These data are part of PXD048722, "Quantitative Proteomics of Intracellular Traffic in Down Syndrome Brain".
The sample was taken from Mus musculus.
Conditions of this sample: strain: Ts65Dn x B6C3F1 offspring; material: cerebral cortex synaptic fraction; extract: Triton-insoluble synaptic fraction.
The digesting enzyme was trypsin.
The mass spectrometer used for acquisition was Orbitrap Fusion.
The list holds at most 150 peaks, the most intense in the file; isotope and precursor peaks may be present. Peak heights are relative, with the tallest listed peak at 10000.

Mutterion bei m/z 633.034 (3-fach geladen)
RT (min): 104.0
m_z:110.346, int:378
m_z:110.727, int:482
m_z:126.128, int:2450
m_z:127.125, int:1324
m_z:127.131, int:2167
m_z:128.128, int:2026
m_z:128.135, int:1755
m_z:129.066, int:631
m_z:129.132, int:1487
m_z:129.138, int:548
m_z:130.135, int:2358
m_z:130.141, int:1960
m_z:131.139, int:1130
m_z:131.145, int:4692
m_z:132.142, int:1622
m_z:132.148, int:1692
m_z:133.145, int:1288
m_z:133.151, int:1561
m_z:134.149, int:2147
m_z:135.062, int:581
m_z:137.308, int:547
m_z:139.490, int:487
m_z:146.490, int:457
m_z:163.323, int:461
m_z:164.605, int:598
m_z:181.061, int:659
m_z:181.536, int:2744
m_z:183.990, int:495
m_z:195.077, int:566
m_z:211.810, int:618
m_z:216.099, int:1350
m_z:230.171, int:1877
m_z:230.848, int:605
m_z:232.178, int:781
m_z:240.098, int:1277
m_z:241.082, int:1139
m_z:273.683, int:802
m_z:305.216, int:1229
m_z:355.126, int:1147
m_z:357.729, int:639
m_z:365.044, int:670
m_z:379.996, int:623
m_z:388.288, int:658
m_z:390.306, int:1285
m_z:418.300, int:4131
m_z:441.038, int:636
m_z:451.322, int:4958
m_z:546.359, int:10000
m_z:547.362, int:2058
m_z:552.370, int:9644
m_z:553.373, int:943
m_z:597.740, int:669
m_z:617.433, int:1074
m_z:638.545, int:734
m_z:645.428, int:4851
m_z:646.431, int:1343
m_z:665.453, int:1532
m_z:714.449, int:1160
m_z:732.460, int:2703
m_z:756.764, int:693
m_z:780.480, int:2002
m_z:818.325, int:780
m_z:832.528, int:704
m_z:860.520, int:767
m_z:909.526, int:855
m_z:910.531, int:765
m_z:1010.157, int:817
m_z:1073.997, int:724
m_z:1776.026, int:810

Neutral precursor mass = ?
1896.080 Da, i.e. (m/z − 1.00728) × 3.

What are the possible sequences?
[TMTpro]-LQVSQQEDITK[TMTpro] [confident, 99%]

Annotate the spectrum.
126.128 reporter, 127.125 reporter, 127.131 reporter, 128.128 reporter, 128.135 reporter, 129.132 reporter, 129.138 reporter, 130.135 reporter, 130.141 reporter, 131.139 reporter, 131.145 reporter, 132.142 reporter, 132.148 reporter, 133.145 reporter, 133.151 reporter, 134.149 reporter, 216.099 SQ internal, 305.216 tag ion, 390.306 a1, 418.300 b1, 451.322 y1, 546.359 b2, 547.362 b2 M+1, 552.370 y2, 553.373 y2 M+1, 617.433 a3, 645.428 b3, 646.431 b3 M+1, 665.453 y3, 714.449 b4-H2O, 732.460 b4, 780.480 y4, 832.528 a5, 860.520 b5, 909.526 y5, 910.531 y5 M+1